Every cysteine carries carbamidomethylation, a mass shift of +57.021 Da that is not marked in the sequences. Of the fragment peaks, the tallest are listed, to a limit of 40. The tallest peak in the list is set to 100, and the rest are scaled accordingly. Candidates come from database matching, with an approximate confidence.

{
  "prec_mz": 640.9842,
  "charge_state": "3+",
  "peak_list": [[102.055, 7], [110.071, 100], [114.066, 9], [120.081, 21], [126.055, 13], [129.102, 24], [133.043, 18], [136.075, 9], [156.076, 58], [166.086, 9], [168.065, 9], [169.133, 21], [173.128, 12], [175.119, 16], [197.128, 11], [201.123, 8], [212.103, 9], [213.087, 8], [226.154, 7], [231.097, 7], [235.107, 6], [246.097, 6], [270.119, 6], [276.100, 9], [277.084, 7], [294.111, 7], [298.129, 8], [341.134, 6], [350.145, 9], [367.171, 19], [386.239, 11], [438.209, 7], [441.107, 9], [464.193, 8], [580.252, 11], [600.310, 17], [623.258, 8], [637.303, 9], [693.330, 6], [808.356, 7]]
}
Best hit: KPVTEFATCHLAQAPNH - 90%
Formula: C84H129N25O25S | Intensity explained: 61% | Backbone bonds with an ion: 6 of 16 | Observed mass: 1919.931 Da | Order not fixed by the main ion series: K1-P2, V3-L11, A12-Q13
Ion assignments: 156.076 y1 | 270.119 y2 | 367.171 y3 | 438.209 y4 | 637.303 y6 | 226.154 b2 | 350.145 y3-NH3 | 169.133 int. PV-CO | 173.128 int. VT-CO | 197.128 int. PV | 201.123 int. VT | 212.103 int. PN | 213.087 int. TE-H2O | 231.097 int. TE | 102.055 imm(E) | 110.071 imm(H) | 120.081 imm(F) | 133.043 imm(C(cam))

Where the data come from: Sample: Rattus norvegicus. Experimental condition: method: nanoLC-MS/MS, data-dependent acquisition, label-free. Proteins were proteolysed with trypsin.